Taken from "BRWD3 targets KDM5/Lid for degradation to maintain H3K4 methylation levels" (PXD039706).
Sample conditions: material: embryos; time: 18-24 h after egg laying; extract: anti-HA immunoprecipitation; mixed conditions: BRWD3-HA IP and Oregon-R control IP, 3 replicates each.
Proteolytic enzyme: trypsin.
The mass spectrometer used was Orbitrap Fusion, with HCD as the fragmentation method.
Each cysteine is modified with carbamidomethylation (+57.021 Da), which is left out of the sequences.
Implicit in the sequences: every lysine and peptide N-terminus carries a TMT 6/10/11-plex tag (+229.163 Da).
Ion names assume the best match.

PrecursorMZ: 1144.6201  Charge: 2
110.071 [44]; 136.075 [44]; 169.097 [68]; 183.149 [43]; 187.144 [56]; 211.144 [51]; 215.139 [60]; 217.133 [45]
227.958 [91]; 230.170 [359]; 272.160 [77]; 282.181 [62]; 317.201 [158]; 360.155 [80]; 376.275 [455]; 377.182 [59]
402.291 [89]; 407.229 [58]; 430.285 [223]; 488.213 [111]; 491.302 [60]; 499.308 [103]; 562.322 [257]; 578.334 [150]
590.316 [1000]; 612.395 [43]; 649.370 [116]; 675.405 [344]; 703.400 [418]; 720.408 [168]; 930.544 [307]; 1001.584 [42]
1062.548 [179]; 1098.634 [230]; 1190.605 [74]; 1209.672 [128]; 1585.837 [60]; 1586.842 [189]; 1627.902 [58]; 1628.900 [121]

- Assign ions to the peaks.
  376.275: y1
491.302: y2
578.334: y3
649.370: y4
720.408: y5
930.544: y7
1001.584: y8
1098.634: y9
1585.837: y13
317.201: b1
430.285: b2
590.316: b3
703.400: b4
1062.548: b7
1190.605: b8
1209.672: y10-NH3
402.291: a2
562.322: a3
675.405: a4
169.097: int(PA)
183.149: int(IP-CO)
211.144: int(IP)
282.181: int(API)
360.155: int(PFD)
488.213: int(PFDQ)
230.170: tag ion

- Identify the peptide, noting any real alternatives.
  SLCIPFDQPAPIAASDK (confidence 0.99)